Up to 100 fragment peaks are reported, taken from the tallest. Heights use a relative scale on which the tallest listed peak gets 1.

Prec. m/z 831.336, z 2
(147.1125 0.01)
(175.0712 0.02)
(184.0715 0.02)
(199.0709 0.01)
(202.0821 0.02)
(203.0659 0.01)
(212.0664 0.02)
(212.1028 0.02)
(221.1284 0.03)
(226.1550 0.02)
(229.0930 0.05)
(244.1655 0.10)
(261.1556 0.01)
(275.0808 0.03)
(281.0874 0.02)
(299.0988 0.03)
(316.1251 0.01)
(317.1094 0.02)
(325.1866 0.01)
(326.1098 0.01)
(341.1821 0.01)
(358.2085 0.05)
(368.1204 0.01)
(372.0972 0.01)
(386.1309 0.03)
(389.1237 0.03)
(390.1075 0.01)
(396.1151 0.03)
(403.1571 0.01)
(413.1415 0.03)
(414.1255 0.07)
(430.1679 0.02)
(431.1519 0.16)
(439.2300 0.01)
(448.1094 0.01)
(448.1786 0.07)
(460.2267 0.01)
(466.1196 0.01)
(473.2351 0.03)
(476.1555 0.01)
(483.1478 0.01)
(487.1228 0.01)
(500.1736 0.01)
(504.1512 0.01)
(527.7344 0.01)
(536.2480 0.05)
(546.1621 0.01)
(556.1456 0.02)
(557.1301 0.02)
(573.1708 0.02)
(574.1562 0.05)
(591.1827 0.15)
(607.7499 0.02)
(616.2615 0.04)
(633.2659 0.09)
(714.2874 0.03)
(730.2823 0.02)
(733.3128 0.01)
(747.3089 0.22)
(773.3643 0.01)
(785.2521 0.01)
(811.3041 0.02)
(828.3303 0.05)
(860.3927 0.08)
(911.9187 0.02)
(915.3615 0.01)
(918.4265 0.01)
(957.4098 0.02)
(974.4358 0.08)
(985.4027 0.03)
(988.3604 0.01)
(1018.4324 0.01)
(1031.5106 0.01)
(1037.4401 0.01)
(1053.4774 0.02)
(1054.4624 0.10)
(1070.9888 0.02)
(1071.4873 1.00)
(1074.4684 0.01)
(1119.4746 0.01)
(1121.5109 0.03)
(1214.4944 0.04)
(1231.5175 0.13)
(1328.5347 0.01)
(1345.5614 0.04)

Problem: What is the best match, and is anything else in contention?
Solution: DSNNC(cam)PNLNC(cam)DNPK
Chance of being right: 99%
Competing matches: -

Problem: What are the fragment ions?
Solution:
m/z 147.11: y1
m/z 175.07: a2
m/z 184.07: internal SN-H2O
m/z 202.08: internal SN
m/z 203.07: b2
m/z 212.10: internal PN
m/z 226.16: y2-H2O
m/z 229.09: internal NN
m/z 244.17: y2
m/z 275.08: internal NC(cam)
m/z 299.10: b3-H2O
m/z 316.13: internal SNN
m/z 317.11: b3
m/z 325.19: internal PNL
m/z 341.18: y3-NH3
m/z 358.21: y3
m/z 389.12: internal NNC(cam)
m/z 390.11: internal NC(cam)D
m/z 403.16: a4
m/z 413.14: b4-H2O
m/z 414.13: b4-NH3
m/z 431.15: b4
m/z 439.23: internal PNLN
m/z 473.24: y4
m/z 476.16: internal SNNC(cam)
m/z 504.15: internal NC(cam)DN
m/z 527.73: y9-NH3 2+
m/z 536.25: y9 2+
m/z 573.17: b5-H2O
m/z 574.16: b5-NH3
m/z 591.18: b5
m/z 607.75: y10-NH3 2+
m/z 616.26: y10 2+
m/z 633.27: y5
m/z 714.29: internal PNLNC(cam)D
m/z 747.31: y6
m/z 785.25: b7-NH3
m/z 860.39: y7
m/z 915.36: b8
m/z 957.41: y8-NH3
m/z 974.44: y8
m/z 1053.48: y9-H2O
m/z 1054.46: y9-NH3
m/z 1071.49: y9
m/z 1214.49: y10-NH3
m/z 1231.52: y10
m/z 1328.53: y11-NH3
m/z 1345.56: y11